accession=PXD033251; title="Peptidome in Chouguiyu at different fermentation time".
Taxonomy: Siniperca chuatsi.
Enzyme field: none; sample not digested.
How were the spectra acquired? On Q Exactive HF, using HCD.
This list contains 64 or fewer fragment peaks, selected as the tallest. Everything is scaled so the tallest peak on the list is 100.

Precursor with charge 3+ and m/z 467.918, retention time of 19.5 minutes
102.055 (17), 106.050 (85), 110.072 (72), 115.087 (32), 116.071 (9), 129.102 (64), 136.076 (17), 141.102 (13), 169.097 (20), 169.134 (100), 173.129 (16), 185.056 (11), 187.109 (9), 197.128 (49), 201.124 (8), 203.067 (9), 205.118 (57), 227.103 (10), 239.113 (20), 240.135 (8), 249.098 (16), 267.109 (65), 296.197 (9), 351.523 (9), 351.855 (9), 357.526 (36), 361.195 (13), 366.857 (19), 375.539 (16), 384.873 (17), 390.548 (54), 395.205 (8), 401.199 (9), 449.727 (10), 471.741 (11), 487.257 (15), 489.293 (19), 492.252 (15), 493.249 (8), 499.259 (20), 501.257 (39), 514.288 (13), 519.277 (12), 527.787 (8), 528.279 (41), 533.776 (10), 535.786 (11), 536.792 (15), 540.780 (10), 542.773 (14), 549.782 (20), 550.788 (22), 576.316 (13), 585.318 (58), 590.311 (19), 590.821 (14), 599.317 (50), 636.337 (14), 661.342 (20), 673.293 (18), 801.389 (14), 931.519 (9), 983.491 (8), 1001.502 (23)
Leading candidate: HEKYDKSLPVVS (confidence 99%)
Elemental formula: C63H100N16O20 | Calculated mass: 1400.7300 Da | Matched intensity: 41% | Backbone bonds with an ion: 8 of 11 | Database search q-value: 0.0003 | Protein: Glyceraldehyde-3-phosphate dehydrogenase (D7RF66) | Observed mass: 1400.732 Da
Peaks accounted for: 102.055 is immonium E | 106.050 is y1 | 110.072 is immonium H | 136.076 is immonium Y | 187.109 is y2-H2O | 205.118 is y2 | 239.113 is a2 | 249.098 is b2-H2O | 267.109 is b2 | 296.197 is int(PVV) | 395.205 is b3 | 401.199 is b6^2 | 492.252 is b8-H2O^2 | 501.257 is b8^2 | 540.780 is b9-H2O^2 | 549.782 is b9^2 | 590.311 is b10-H2O^2 | 599.317 is b10^2 | 673.293 is b5 | 801.389 is b6 | 983.491 is b8-H2O | 1001.502 is b8